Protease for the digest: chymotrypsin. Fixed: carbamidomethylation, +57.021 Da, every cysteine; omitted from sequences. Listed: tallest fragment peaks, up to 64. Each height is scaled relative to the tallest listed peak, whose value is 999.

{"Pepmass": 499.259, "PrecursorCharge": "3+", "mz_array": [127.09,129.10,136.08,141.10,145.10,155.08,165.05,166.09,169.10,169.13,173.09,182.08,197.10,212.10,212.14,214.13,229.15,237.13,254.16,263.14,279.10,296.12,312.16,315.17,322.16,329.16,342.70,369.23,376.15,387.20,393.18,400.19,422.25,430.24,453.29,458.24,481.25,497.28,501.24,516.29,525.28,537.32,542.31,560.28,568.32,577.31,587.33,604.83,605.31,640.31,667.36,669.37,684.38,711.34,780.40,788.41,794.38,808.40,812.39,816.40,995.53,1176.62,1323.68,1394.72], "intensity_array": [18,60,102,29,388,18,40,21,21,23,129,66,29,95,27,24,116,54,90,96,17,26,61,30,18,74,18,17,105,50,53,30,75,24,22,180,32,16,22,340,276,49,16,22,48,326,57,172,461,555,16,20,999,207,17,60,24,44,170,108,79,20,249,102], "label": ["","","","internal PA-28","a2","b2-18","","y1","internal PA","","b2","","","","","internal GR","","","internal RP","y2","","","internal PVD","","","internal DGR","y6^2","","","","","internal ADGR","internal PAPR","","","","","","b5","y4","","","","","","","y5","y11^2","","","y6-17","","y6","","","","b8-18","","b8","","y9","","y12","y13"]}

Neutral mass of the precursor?
A neutral mass of 1494.755 Da follows from (m/z − 1.00728) × 3.

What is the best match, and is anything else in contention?
TADGRPVDPAPRPF
Match probability: 99%
Runners-up: none close

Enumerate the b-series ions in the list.
b2, b5 and b8.